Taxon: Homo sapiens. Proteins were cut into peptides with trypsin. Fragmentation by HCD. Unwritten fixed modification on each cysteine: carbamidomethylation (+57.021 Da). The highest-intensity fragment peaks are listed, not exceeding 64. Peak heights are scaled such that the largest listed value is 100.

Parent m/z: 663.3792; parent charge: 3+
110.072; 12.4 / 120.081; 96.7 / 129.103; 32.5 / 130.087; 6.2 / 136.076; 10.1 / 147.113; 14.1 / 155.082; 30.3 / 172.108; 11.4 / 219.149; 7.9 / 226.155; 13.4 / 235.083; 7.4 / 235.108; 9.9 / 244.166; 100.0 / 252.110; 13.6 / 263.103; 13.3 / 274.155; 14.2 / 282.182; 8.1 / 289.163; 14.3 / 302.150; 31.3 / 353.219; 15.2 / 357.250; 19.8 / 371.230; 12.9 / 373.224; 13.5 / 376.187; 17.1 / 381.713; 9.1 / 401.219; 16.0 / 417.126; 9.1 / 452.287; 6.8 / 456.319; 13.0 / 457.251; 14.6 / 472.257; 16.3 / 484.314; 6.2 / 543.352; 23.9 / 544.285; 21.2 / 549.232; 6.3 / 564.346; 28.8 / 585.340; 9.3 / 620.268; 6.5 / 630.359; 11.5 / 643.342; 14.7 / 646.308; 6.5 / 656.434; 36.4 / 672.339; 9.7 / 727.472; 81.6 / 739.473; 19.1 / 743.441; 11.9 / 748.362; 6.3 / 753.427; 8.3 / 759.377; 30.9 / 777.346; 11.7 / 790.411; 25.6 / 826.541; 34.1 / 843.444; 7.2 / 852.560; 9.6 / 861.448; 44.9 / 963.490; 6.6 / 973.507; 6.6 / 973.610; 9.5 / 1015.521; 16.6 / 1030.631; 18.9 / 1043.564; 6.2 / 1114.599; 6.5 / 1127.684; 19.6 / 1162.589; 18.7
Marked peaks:
147.113	y1 +K
244.166	y2 +P
357.250	y3 +L
456.319	y4 +V
543.352	y5 +S
656.434	y6 +L
727.472	y7 +A
826.541	y8 +V
973.610	y9 +F
1030.631	y10 +G
1127.684	y11 +P
564.346	y11(2+)
643.342	b7
790.411	b8 +F
861.448	b9 +A
1015.521	b11 +PG
1162.589	b12 +F
129.103	y1-H2O
130.087	y1-NH3
226.155	y2-H2O
843.444	b9-H2O
155.082	int. PG
302.150	int. PGF
371.230	int. VALS
401.219	int. PGFV
472.257	int. PGFVA
585.340	int. PGFVAL
120.081	imm. F
Proposed peptides:
- LKADASGFAPGFVALSVLPK [99%]
Mass error: +0.8 ppm
Share of listed intensity explained: 66%
Cleavages seen: 13 of 19
Neutral mass: 1987.116 Da